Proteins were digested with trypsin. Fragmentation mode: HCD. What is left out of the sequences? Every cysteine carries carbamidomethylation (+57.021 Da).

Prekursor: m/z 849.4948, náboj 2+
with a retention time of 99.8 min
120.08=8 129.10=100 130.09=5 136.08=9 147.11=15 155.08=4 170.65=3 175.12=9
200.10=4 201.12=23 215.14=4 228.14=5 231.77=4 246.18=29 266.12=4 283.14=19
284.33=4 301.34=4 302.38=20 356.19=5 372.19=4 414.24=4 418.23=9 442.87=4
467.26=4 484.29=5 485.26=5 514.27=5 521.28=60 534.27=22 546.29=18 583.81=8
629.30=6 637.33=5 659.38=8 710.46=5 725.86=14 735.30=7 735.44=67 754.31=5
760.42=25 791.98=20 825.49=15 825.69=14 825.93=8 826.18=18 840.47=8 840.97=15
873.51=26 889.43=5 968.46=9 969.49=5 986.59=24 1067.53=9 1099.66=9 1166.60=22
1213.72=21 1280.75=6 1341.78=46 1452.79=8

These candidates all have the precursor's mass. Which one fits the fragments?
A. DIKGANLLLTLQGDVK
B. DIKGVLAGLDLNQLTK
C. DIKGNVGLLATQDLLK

DIKGANLLLTLQGDVK, option A.

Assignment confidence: secure, 99%
What each peak is: {"y1": 147.11, "y2": 246.18, "y4": 418.23, "y5": 546.29, "y6": 659.38, "y7": 760.42, "y8": 873.51, "y9": 986.59, "y10": 1099.66, "y11": 1213.72, "y13": 1341.78, "y14++": 735.44, "y15++": 791.98, "b4": 414.24, "b5": 485.26, "b8": 825.49, "b12": 1280.75, "b14": 1452.79, "y1-H2O": 129.10, "y1-NH3": 130.09, "b5-H2O": 467.26, "a2": 201.12, "p-NH3++": 840.97, "NL internal": 228.14, "GANL internal": 356.19}